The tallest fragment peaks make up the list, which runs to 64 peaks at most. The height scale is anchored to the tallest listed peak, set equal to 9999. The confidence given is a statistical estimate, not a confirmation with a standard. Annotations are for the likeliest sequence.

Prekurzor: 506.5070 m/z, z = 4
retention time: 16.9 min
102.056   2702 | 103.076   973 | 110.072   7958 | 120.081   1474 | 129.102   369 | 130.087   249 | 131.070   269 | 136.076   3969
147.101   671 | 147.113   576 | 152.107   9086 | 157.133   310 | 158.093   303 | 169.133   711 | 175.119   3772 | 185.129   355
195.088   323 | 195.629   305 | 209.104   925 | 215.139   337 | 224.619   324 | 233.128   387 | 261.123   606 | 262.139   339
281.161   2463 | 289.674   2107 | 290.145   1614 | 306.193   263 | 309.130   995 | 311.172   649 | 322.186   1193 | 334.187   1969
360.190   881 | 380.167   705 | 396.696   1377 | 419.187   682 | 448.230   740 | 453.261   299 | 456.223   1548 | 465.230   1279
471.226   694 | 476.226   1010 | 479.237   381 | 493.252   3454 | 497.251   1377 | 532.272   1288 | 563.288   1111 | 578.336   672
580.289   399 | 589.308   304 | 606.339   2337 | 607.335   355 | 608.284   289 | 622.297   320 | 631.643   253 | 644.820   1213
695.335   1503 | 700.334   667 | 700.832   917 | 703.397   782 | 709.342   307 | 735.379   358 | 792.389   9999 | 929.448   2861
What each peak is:
792.389,y6
110.072,immonium H
136.076,immonium Y
175.119,y1
493.252,b5
929.448,y7
102.056,immonium E
606.339,b6
334.187,internal K[Crotonyl]H
290.145,y2
456.223,y7-H2O++
695.335,y5
396.696,y6++
497.251,internal YK[Crotonyl]H
532.272,y4
465.230,y7++
644.820,y9++
322.186,b3
563.288,y8++
476.226,b5-NH3
309.130,internal HGN
209.104,internal AH
700.832,y10-NH3++
360.190,internal YK[Crotonyl]
380.167,internal AHGN
419.187,y3
700.334,y10-H2O++
261.123,internal PY
233.128,internal PY-CO
735.379,b7
185.129,b2
195.088,internal HG
157.133,a2
709.342,y10++
589.308,b6-NH3
158.093,y1-NH3
306.193,internal K[Crotonyl]H-CO
Top hit: LAHGNLEYK[Crotonyl]HPYLEDR (prob. 0.90)
Monoisotopic mass: 2021.9959 Da
Intensity explained: 71%
Backbone bonds with an ion: 13 of 15
Protein: ATP synthase gamma chain (atpG, P0ABA8)
Organism: Escherichia coli
Neutral mass: 2021.999 Da
Residues the ladder does not order: L1-A2, G4-N5

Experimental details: Sample from Escherichia coli. Experimental condition: material: whole-cell protein; genotype: wild type; extract: crotonyl-lysine peptide enrichment. Cleavage enzyme: trypsin. Which instrument and fragmentation? Q Exactive and HCD.